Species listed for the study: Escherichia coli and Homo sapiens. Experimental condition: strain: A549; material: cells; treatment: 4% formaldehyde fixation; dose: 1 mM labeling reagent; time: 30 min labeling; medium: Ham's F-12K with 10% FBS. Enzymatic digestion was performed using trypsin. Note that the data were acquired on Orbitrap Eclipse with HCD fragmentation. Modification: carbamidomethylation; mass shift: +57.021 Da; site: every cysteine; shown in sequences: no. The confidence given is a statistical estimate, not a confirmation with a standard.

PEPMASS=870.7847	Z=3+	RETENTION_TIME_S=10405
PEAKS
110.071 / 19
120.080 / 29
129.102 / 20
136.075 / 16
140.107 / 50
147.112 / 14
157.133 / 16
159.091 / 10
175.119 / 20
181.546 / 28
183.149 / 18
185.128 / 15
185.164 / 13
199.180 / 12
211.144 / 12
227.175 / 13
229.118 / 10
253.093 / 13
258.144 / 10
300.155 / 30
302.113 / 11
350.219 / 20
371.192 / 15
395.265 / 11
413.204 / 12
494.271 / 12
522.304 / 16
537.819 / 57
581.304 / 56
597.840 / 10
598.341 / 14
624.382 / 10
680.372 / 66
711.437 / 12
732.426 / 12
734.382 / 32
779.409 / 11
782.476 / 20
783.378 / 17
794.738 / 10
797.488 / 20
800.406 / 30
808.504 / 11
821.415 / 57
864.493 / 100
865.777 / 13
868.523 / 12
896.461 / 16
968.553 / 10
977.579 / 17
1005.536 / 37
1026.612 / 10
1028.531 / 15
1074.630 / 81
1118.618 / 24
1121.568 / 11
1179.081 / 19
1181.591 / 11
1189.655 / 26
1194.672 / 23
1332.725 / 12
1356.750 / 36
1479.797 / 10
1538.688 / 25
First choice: LADVDK(+56.03)DGLLDDEEFALANHLIK
Reliability: very low
Peak identities: 110.07 is imm H; 120.08 is imm F; 129.10 is y1-18; 147.11 is y1; 157.13 is a2; 185.13 is b2; 300.16 is b3; 624.38 is y5; 808.50 is y7; 1026.61 is y9